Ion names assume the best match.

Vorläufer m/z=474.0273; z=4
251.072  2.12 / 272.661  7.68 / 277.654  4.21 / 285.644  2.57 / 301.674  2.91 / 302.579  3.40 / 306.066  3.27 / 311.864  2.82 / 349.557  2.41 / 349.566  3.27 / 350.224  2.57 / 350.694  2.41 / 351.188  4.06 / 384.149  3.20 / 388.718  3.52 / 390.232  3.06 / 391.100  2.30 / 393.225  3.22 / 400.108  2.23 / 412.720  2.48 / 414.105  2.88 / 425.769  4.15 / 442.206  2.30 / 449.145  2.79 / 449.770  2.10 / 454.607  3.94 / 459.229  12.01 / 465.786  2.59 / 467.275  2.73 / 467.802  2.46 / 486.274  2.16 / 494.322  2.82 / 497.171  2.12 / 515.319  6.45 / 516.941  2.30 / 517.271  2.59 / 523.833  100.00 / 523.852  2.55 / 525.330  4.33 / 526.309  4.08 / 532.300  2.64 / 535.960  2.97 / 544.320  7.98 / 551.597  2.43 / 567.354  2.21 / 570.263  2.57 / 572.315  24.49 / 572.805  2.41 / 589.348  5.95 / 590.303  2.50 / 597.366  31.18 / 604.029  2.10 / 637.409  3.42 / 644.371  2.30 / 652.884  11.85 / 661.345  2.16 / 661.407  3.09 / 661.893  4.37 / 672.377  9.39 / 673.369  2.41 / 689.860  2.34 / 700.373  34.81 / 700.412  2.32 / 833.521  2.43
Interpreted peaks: 277.654 [b6-H2O++], 349.557 [y9+++], 350.694 [b7++], 425.769 [y7++], 442.206 [b5-NH3], 459.229 [b5], 486.274 [internal LQFP], 515.319 [y9-NH3++], 523.833 [y9++], 544.320 [a6], 572.315 [b6], 597.366 [y10++], 637.409 [y5], 652.884 [y11-NH3++], 661.407 [y11++], 672.377 [a7], 700.373 [b7], 833.521 [y7-NH3]
Leading candidate: SSRAGLQFPVGRVHRLL (0.90)
Calculated mass: 1892.0857 Da
Intensity explained: 66%
Cleavages seen: 6 of 16
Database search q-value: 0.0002
Measured neutral mass: 1892.080 Da

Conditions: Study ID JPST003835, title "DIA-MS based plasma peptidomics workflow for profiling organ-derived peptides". The sample was sourced from Mus musculus. The sample: material: kidney; extract: endogenous peptide extract. No protease was added before measurement. MS used: timsTOF HT.